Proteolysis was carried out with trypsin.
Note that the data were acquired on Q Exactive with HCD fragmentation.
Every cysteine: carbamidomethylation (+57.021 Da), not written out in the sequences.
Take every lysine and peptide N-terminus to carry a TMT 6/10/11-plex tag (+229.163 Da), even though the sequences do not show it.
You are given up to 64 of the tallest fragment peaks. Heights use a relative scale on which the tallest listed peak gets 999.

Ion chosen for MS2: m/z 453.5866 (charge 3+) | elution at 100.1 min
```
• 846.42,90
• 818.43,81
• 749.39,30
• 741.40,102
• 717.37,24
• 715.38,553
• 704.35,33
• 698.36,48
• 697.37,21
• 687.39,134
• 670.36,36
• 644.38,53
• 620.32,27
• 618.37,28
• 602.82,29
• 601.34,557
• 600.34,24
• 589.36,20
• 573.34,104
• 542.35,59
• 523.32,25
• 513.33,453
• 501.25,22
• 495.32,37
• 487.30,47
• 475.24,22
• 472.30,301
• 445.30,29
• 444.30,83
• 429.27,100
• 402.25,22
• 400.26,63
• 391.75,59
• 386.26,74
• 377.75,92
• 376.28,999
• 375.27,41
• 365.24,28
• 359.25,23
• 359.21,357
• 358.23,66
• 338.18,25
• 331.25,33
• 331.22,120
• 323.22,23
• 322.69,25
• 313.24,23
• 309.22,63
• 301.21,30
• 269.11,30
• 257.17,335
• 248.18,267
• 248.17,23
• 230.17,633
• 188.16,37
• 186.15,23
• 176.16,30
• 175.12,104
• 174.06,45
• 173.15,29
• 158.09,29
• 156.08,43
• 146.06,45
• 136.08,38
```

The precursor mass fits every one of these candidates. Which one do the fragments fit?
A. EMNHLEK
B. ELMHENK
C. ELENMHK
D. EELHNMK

C. The b and y ions that match come to 2 for A, 3 for B, 10 for C and 3 for D.

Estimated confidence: confident, 99%
Annotated peaks: 230.17 intact tag, 257.17 y2²⁺, 269.11 int. MH, 322.69 y3²⁺, 331.22 a1, 359.21 b1, 359.25 y1-NH3, 376.28 y1, 444.30 a2, 472.30 b2, 495.32 y2-H2O, 513.33 y2, 573.34 a3, 601.34 b3, 644.38 y3, 687.39 a4, 697.37 b4-H2O, 698.36 b4-NH3, 715.38 b4, 741.40 y4-NH3, 818.43 a5, 846.42 b5